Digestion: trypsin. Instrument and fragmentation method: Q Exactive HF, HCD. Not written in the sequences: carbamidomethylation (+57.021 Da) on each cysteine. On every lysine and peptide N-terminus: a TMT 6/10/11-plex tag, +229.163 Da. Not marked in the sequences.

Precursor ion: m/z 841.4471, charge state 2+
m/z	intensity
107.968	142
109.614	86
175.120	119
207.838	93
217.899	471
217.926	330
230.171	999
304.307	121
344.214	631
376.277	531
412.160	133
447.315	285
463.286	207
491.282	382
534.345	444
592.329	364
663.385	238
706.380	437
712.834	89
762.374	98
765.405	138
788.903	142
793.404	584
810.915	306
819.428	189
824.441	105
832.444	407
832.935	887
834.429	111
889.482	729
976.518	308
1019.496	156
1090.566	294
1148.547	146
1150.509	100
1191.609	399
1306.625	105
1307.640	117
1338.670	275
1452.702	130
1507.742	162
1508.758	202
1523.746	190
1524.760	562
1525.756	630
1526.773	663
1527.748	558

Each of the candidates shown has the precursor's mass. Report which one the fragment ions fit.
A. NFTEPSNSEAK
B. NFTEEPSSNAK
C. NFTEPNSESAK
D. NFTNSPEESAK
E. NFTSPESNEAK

D, that is, NFTNSPEESAK.

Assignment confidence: almost certain
Assigned peaks: 230.171 = cleaved tag; 344.214 = b1; 376.277 = y1; 447.315 = y2; 463.286 = a2; 491.282 = b2; 534.345 = y3; 592.329 = b3; 663.385 = y4; 706.380 = b4; 793.404 = b5; 832.444 = precursor-H2O++; 832.935 = precursor-NH3++; 889.482 = y6; 976.518 = y7; 1019.496 = b7; 1090.566 = y8; 1148.547 = b8; 1191.609 = y9; 1306.625 = b10; 1338.670 = y10